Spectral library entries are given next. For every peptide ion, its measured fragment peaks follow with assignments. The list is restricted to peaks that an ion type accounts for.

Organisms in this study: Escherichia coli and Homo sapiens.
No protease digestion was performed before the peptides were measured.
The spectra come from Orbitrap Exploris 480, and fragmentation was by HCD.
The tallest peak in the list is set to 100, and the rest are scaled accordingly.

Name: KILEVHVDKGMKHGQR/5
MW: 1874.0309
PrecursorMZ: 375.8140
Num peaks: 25
110.071 100 Imm-H
175.119 41 y1
271.810 16 y7+++
303.179 20 y2
314.509 21 y8+++
360.199 65 y3
372.409 82 parent-NH3^5
372.608 67 parent-NH3^5 isotope
372.808 50 parent-NH3^5 2nd isotope
373.008 27 parent-NH3^5 3rd isotope
385.872 19 y10+++
407.213 27 y7++
431.559 90 y11+++
459.258 15 b8-NH3++
464.585 27 y12+++
467.280 23 b4-NH3
471.259 27 y8++
497.260 54 y4
507.593 41 y13+++
528.776 27 y9++
545.290 70 y14+++
578.306 36 y10++
625.353 17 y5
646.838 28 y11++
647.339 35 y11++ isotope
ID confidence: 99%

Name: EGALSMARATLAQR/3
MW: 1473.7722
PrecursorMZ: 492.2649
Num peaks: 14
175.121 11 y1
187.073 7 b2
374.214 5 y3
443.761 13 y8++
500.282 15 y9-H2O++
509.285 30 y9++
552.801 100 y10++
588.352 6 y5
609.344 23 y11++
644.866 11 y12++
659.390 6 y6
673.372 11 y13++
869.500 6 y8-NH3
999.558 28 y9-H2O
ID confidence: 99%

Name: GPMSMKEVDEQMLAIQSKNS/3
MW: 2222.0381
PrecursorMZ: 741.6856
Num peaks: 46
127.087 47 a2
155.082 58 b2
157.134 26 int(LA-CO)
185.129 24 int(LA)
202.083 18 y2-H2O
203.066 22 y2-NH3
216.099 21 int(QS)
216.136 62 int(SK)
217.081 12 int(DE-CO)
220.093 28 y2
242.151 30 int(IQ)
245.076 19 int(DE)
245.131 12 int(ML)
286.120 13 b3
313.189 18 int(AIQ)
326.184 20 int(QSK-H2O)
330.178 13 y3-H2O
344.194 23 int(QSK)
348.189 34 y3
373.137 21 int(DEQ)
418.194 16 y4-NH3
435.221 65 y4
545.268 29 y5-H2O
546.254 45 y5-NH3
552.740 22 b10++
563.279 58 y5
607.762 14 b11-H2O++
608.256 12 b11-NH3++
616.768 63 b11++
632.286 12 b6
658.360 11 y6-H2O
659.345 22 y6-NH3
676.365 76 y6
682.283 30 b12++
730.377 43 y7-NH3
747.401 100 y7
761.327 26 b7
843.467 21 y8-NH3
860.445 61 y15++
974.493 20 y9-NH3
975.431 50 b9
991.530 29 y9
1104.474 52 b10
1214.531 13 b11-H2O
1232.530 75 b11
1363.578 35 b12
ID confidence: 99%